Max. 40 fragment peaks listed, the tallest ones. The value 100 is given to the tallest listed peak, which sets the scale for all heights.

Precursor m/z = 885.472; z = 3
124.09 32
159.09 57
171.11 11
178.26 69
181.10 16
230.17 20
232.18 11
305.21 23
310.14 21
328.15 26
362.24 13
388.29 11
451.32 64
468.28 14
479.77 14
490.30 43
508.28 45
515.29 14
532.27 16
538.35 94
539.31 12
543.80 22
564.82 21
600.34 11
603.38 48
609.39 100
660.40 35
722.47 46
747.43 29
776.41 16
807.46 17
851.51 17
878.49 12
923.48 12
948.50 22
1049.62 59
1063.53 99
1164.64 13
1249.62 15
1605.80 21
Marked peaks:
- 159.09: W immonium
- 171.11: internal LG
- 305.21: whole tag
- 310.14: internal PTE-H2O
- 328.15: internal PTE
- 362.24: b1
- 451.32: y1
- 490.30: b2
- 538.35: y2
- 603.38: b3
- 609.39: y3
- 660.40: b4
- 722.47: y4
- 747.43: b5
- 851.51: y5
- 948.50: b7
- 1049.62: y7
- 1063.53: b8
- 1164.64: y8
- 1249.62: b9
- 1605.80: b12
Proposed peptide: (+304.21)-GQLGSSNDWQLDPTELASK(+304.21) (confidence 99%)
Chemical formula: C103[13C]14H186N26[15N]4O39
Intensity explained: 69%
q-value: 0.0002
Order not shown by the fragments: S6-N7, Q10-L11, P13-T14

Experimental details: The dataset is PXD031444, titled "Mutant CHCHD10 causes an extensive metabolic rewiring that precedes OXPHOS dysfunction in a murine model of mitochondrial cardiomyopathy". Origin (species): Mus musculus. Experimental condition: material: heart. The digestion used trypsin. Instrument = Orbitrap Fusion Lumos; fragmentation = HCD.